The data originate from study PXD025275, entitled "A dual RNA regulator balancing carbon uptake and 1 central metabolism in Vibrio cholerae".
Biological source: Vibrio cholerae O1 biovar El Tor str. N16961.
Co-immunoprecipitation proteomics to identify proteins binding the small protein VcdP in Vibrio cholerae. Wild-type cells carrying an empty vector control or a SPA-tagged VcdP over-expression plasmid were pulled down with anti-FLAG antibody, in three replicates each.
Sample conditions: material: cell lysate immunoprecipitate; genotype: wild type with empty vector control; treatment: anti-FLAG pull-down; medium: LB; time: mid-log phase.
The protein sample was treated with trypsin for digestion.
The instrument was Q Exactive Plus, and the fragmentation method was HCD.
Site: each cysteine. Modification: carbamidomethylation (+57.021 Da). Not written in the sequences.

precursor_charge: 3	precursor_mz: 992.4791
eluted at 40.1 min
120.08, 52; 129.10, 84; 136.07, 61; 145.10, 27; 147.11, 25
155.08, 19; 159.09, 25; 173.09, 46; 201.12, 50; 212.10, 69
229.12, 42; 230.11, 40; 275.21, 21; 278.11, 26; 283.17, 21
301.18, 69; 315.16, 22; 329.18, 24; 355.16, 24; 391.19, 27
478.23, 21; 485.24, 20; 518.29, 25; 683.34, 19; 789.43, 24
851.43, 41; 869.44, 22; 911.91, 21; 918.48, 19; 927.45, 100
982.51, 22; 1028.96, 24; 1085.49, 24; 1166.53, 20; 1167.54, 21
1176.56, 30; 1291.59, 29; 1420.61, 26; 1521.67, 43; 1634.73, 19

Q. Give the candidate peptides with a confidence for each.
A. ATGVSLNYIAYGMLTEDEEESALNEKK
Match confidence: 0.99

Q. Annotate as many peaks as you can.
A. {"129.10": "y1-18", "212.10": "b3-18", "301.18": "a4", "136.07": "immonium Y", "201.12": "SL internal", "173.09": "b2", "1521.67": "y13", "230.11": "b3", "1176.56": "y10", "1291.59": "y11", "391.19": "LNY internal", "145.10": "a2", "278.11": "NY internal", "147.11": "y1", "518.29": "y4", "1028.96": "y18^2", "329.18": "b4", "315.16": "SLN internal", "911.91": "y16^2", "275.21": "y2", "478.23": "SLNY internal", "155.08": "b2-18", "918.48": "y8"}

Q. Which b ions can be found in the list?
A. b2, b3 and b4.